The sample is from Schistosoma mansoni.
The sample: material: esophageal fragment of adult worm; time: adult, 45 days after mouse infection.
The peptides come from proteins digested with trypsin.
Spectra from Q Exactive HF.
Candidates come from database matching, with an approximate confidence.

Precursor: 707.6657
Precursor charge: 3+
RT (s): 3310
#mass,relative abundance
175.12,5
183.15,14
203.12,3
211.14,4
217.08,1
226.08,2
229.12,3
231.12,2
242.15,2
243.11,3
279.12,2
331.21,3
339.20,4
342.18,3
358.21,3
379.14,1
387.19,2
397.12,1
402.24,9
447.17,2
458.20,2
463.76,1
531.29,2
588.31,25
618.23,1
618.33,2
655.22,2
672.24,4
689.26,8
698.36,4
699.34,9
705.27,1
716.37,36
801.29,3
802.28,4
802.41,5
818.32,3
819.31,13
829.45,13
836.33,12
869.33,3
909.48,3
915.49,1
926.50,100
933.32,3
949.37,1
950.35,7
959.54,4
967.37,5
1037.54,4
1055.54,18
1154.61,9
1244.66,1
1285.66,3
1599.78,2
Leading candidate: NQNTC(cam)AFMVEPIQGEAGVR
Conf.: 99%
Alternative assignments: none
Modifications: carbamidomethylation on C5
Elemental formula: C88H141N27O30S2
Precursor error: -1.2 ppm
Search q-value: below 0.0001
Order not shown by the fragments: N1-Q2, N3-T4, G17-V18
Annotated peaks: {"175.12": "y1", "331.21": "y3", "402.24": "y4", "531.29": "y5", "588.31": "y6", "716.37": "y7", "829.45": "y8", "926.50": "y9", "463.76": "y9++", "1055.54": "y10", "1154.61": "y11", "1285.66": "y12", "243.11": "b2", "458.20": "b4", "618.23": "b5", "689.26": "b6", "836.33": "b7", "967.37": "b8", "698.36": "y7-H2O", "699.34": "y7-NH3", "909.48": "y9-NH3", "1037.54": "y10-H2O", "226.08": "b2-NH3", "672.24": "b6-NH3", "818.32": "b7-H2O", "819.31": "b7-NH3", "949.37": "b8-H2O", "950.35": "b8-NH3", "183.15": "int(PI-CO)", "203.12": "int(MV-CO)", "211.14": "int(PI)", "229.12": "int(VE)", "231.12": "int(MV)", "242.15": "int(IQ)", "279.12": "int(FM)", "339.20": "int(PIQ)", "379.14": "int(C(cam)AF)", "447.17": "int(NTC(cam)A)"}